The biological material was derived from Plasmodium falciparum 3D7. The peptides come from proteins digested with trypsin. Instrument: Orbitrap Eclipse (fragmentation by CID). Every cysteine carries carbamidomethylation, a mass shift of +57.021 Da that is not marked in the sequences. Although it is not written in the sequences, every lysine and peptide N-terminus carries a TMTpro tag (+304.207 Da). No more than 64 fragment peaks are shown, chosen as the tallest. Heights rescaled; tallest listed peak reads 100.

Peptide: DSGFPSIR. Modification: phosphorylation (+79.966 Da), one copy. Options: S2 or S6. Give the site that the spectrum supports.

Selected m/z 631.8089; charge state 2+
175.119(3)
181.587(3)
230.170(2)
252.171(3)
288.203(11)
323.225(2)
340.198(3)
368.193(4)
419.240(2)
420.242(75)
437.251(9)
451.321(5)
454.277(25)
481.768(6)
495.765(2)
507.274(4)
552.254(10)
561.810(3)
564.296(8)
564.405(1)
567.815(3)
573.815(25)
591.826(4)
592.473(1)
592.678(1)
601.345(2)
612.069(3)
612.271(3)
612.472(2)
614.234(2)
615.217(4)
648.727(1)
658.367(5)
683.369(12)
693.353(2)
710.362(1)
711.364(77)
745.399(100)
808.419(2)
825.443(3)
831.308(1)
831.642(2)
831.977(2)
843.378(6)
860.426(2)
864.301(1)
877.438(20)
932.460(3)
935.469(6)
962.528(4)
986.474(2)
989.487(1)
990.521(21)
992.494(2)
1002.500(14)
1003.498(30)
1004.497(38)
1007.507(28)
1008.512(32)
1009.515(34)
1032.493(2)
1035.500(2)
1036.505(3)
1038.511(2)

The modified site is S6, giving DSGFPS[Phospho]IR. S6 accounts for y4+ at 552.254, b3+ at 564.296 and b4+ at 711.364, which S2 cannot do.

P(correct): 0.99
Explained peaks: 175.119 -> y1+, 288.203 -> y2+, 420.242 -> b1+, 454.277 -> y4-H3PO4+, 507.274 -> b2+, 552.254 -> y4+, 564.296 -> b3+, 601.345 -> y5-H3PO4+, 658.367 -> y6-H3PO4+, 683.369 -> a4+, 693.353 -> b4-H2O+, 711.364 -> b4+, 745.399 -> y7-H3PO4+, 808.419 -> b5+, 843.378 -> y7+, 877.438 -> b6-H3PO4+, 990.521 -> b7-H3PO4+